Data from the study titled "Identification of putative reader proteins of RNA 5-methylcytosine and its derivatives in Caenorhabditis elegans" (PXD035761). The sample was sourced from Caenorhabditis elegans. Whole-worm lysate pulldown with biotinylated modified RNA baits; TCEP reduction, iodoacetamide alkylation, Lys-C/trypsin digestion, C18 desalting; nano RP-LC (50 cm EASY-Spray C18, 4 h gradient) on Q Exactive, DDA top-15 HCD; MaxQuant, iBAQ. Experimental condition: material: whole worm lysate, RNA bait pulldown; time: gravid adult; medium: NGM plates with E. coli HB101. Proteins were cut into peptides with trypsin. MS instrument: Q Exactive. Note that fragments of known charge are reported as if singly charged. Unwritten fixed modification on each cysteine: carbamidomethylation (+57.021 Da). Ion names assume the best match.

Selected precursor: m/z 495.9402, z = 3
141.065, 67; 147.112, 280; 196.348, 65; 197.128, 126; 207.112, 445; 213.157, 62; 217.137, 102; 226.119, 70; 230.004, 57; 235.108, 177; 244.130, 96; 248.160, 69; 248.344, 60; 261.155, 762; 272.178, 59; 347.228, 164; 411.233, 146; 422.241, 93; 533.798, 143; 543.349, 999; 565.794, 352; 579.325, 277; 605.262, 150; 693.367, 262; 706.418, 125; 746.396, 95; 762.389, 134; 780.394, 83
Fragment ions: {"y1": 147.112, "y3": 347.228, "y5": 543.349, "y5^2": 272.178, "y6": 706.418, "b3": 411.233, "b5": 579.325, "b6": 693.367, "b7": 780.394, "b2-17^2": 141.065, "b7-18": 762.389, "internal PV": 197.128}
Sequence: [+26.0157]-DRLPANSYPVLSK 85%
Modifications: an acetaldehyde adduct on the N-terminus
Error: +0.0 ppm
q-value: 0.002
Protein: Acetyl-CoA carboxylase (pod-2, H2L0M0)
Location: 1265-1277
Organism: Caenorhabditis elegans
Precursor neutral mass: 1484.799 Da
Order not fixed by the main ion series: D1-L3, P4-A5, P9-V10, L11-S12